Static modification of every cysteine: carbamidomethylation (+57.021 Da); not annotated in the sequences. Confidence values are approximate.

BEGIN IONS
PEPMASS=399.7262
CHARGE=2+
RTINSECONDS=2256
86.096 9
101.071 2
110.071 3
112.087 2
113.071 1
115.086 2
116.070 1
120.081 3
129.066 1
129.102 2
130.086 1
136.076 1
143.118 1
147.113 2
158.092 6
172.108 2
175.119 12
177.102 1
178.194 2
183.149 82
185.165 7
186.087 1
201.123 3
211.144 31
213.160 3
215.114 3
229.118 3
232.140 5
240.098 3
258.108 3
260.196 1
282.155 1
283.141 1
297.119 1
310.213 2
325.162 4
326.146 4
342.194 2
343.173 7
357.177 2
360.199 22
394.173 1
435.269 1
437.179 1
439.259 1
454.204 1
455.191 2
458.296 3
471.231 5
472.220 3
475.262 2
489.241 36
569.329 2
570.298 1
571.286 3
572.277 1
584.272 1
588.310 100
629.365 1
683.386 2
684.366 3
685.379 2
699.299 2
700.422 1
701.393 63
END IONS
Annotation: {"immonium L/I": 86.096, "immonium Q": 101.071, "immonium R-NH3": 112.087, "y(1)-NH3": 158.092, "y(1)": 175.119, "a(2)": 183.149, "int. LV-CO": 185.165, "int. QG": 186.087, "int. VE-CO": 201.123, "b(2)": 211.144, "int. LV": 213.160, "y(2)-NH3": 215.114, "int. VE": 229.118, "y(2)": 232.140, "int. EQ-H2O": 240.098, "int. EQ": 258.108, "b(3)": 310.213, "y(6)-H2O++": 342.194, "y(3)-NH3": 343.173, "int. VEQ": 357.177, "y(3)": 360.199, "b(4)": 439.259, "y(4)-H2O": 471.231, "y(4)": 489.241, "y(5)-H2O": 570.298, "y(5)-NH3": 571.286, "y(5)": 588.310, "y(6)-H2O": 683.386, "y(6)-NH3": 684.366, "y(6)": 701.393}
What it could be:
* PLVEQGR 99%
Mods: none; Precursor mass error: -2.1 ppm; Intensity explained: 87%; Backbone bonds with an ion: 6 of 6; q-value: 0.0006; Source protein: Apolipoprotein E (APOE, P02649); Location: 201-207; Species: Homo sapiens; Measured neutral mass: 797.438 Da; Residues whose order the peaks leave open: none

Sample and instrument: Taxon: Homo sapiens. The sample: material: retinal pigment epithelium, organelle-enriched fraction; clinical group: no AMD (Minnesota Grading System stage 1). Digestion of the proteins employed trypsin. Spectra were acquired on Orbitrap Fusion Lumos.